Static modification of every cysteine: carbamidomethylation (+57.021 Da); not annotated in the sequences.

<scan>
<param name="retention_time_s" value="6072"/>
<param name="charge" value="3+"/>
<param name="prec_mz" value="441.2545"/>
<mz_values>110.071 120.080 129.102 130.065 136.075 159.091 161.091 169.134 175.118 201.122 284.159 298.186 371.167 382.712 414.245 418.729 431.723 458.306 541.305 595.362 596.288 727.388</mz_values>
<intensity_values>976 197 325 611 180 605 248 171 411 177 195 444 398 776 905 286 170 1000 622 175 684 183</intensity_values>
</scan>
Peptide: RVGVEWHAVLR - 0.90
Bond coverage: 4 of 10
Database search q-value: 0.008
Protein: Peptidase (ydcP, Q88H64)
Residues: 418-428
Taxon: Pseudomonas putida
Fragment assignments:
175.12: y1
458.31: y4
595.36: y5
298.19: y5 2+
541.31: b5
727.39: b6
382.71: y6-NH3 2+
120.08: b2-NH3 2+
110.07: imm(H)
159.09: imm(W)

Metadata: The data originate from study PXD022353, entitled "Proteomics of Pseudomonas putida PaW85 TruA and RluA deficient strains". Sample from Pseudomonas putida KT2440. Experimental condition: strain: PaW85 (KT2440 isogenic); material: whole cells; genotype: rluA deletion; medium: M9 glucose + casamino acids; time: mid-log phase. Proteins were proteolysed with trypsin. The measurements were made on LTQ Orbitrap XL.